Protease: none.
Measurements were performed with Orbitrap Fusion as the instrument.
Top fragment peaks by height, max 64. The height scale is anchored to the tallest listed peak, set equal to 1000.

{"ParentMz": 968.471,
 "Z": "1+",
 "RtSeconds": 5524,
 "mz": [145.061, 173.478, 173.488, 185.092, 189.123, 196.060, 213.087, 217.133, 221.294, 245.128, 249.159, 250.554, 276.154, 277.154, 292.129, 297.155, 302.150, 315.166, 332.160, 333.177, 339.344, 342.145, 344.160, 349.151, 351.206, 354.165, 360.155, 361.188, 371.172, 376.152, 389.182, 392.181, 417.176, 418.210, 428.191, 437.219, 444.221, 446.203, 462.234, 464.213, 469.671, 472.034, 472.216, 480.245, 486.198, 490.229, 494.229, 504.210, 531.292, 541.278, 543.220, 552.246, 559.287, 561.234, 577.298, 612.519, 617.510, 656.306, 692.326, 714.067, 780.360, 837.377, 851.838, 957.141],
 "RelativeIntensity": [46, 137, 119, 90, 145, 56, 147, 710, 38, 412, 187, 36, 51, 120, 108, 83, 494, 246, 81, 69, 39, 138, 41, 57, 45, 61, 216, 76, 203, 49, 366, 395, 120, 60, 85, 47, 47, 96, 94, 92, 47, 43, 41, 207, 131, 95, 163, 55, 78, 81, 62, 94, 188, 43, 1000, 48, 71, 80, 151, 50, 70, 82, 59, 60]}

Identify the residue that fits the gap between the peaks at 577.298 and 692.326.
A residue mass of 115.027, that of aspartate (D), matches the observed gap of 115.028.

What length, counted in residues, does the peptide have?
The peptide has 9 residues.

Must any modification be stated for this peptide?
No, nothing to report.

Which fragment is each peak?
y2	189.123
y3	276.154
y4	333.177
y5	480.245
y6	577.298
y7	692.326
b2	277.154
b3	392.181
b7	780.360
b8	837.377
y4-H2O	315.166
y5-H2O	462.234
y6-H2O	559.287
a2	249.159
internal FGS	292.129
internal PFG	302.150
internal FGSG	349.151
internal DPF	360.155
internal PFGS	389.182
internal DPFG	417.176
internal PFGSG	446.203

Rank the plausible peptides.
YLDPFGSGL, 0.99

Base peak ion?
The identity of the m/z 577.298 peak is y6: the last 6 residues (PFGSGL), charge 1+.